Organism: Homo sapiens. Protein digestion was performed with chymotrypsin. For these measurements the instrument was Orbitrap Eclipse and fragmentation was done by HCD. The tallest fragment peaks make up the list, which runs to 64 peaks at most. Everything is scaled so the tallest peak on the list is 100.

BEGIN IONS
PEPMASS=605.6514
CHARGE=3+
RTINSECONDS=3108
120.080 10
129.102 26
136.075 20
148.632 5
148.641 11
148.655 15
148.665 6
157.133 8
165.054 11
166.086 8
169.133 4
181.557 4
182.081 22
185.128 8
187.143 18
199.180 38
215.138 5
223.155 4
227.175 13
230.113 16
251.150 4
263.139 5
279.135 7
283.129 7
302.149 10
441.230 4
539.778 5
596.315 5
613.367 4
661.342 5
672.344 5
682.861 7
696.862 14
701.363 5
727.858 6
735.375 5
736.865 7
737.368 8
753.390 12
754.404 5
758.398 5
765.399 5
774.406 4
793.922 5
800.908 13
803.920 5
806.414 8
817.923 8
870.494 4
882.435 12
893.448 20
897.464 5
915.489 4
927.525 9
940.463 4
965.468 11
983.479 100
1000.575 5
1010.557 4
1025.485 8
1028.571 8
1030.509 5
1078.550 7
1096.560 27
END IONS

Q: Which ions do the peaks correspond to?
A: 120.08: imm. F, 166.09: y1, 187.14: a2, 215.14: b2, 596.32: b11-H2O++, 672.34: y13++, 727.86: y14-H2O++, 735.38: y7, 736.87: y14++, 737.37: y14++ iso1, 754.40: b14++, 800.91: y15++, 806.41: y8, 893.45: y9, 1030.51: y10

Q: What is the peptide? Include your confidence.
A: {"TLKELEAHSAEARAAAF": "99%"}